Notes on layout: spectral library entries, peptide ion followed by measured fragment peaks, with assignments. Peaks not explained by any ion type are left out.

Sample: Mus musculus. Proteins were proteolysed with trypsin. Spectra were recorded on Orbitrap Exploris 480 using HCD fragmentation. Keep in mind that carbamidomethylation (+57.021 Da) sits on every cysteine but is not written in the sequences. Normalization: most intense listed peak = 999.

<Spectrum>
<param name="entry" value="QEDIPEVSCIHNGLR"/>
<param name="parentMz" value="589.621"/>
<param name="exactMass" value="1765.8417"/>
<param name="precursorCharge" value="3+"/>
<mz_values>110.071 133.043 175.119 230.113 241.081 326.170 355.124 356.108 373.135 459.268 468.208 478.739 528.274 592.793 596.325 641.321 694.301 709.409 869.439 956.471 1055.539 1184.580</mz_values>
<intensity_values>440 144 750 231 272 264 424 319 159 476 361 257 281 153 805 720 258 345 368 999 526 245</intensity_values>
<annotation>"imm(H)" "imm(C(cam))" "y(1)" "a(2)" "b(2)-NH3" "int(DIP)" "b(3)-H2O" "b(3)-NH3" "b(3)" "y(4)" "b(4)-H2O" "y(8) 2+" "y(9) 2+" "y(10) 2+" "y(5)" "y(11) 2+" "b(6)-H2O" "y(6)" "y(7)" "y(8)" "y(9)" "y(10)"</annotation>
</Spectrum>
Match probability: 99%